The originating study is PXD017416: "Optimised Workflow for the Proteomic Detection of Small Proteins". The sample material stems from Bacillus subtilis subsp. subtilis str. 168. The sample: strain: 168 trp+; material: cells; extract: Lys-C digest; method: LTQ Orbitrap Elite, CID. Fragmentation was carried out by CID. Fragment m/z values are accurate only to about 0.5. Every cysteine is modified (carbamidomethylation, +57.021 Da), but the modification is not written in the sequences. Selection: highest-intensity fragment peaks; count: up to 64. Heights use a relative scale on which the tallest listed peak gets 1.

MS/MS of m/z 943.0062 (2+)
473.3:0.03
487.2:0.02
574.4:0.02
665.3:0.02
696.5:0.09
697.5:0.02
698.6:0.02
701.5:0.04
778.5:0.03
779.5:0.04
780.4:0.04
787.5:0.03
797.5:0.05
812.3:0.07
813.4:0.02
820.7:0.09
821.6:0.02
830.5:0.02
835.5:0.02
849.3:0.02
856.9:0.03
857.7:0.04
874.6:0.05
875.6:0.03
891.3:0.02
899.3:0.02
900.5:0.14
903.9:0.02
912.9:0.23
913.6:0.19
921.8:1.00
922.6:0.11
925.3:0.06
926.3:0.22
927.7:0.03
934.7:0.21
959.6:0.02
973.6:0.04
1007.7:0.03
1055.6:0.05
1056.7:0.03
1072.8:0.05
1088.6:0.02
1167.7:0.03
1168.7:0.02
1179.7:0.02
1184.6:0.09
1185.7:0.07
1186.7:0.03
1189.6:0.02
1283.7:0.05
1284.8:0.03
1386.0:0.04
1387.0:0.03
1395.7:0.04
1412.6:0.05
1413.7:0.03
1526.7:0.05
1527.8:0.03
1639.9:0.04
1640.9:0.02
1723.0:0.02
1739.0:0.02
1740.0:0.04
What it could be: {"(carb)-QIARALTEEEVENIVK": "90%"}
Mods: carbamylation on the N-terminus
Elemental formula: C80H137N23O29
Precursor mass error: +1.4 ppm
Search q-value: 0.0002
Protein: Probable NADH-dependent flavin oxidoreductase YqiG (yqiG, P54524)
Protein positions: 134-149
Species: Bacillus subtilis
Observed mass: 1883.998 Da
Assignments: y4 = 473.3, b6 = 696.5, b6 iso1 = 697.5, y6 = 701.5, b7-H2O = 779.5, b7 = 797.5, b14++ = 820.7, y7 = 830.5, y15++ = 857.7, y8 = 959.6, b9 = 1055.6, b9 iso1 = 1056.7, y9 = 1088.6, b10-NH3 = 1167.7, b10-NH3 iso1 = 1168.7, b10 = 1184.6, b10 iso1 = 1185.7, y10 = 1189.6, b11 = 1283.7, b12-NH3 = 1395.7, b12 = 1412.6, b12 iso1 = 1413.7, b13 = 1526.7, b13 iso1 = 1527.8, b14 = 1639.9, b14 iso1 = 1640.9, b15 = 1739.0